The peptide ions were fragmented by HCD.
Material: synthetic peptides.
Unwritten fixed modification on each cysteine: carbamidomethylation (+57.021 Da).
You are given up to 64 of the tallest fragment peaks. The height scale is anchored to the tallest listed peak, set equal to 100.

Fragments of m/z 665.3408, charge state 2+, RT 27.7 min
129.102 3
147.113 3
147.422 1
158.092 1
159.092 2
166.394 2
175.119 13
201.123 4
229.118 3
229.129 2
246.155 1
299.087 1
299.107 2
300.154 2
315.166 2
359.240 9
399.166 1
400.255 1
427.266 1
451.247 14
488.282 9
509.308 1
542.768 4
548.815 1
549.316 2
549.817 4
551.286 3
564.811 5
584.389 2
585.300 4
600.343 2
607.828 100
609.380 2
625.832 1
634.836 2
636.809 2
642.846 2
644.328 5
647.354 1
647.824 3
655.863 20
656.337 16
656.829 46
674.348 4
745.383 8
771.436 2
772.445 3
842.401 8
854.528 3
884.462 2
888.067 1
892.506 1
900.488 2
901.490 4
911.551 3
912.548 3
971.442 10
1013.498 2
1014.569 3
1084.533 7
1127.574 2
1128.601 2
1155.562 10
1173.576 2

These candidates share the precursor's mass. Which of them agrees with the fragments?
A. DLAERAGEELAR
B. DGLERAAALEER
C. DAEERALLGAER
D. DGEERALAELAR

DLAERAGEELAR, candidate A.

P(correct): 99%
Annotated peaks: 175.119 y(1), 246.155 y(2), 359.240 y(3), 488.282 y(4), 674.348 y(6), 745.383 y(7), 901.490 y(8), 451.247 y(8)^2+, 551.286 y(10)^2+, 607.828 y(11)^2+, 229.118 b(2), 300.154 b(3), 585.300 b(5), 656.337 b(6), 842.401 b(8), 971.442 b(9), 1084.533 b(10), 542.768 b(10)^2+, 1155.562 b(11), 158.092 y(1)-NH3, 229.129 y(2)-NH3, 884.462 y(8)-NH3, 1013.498 y(9)-NH3, 201.123 a(2), 1127.574 a(11), 656.829 precursor-NH3^2+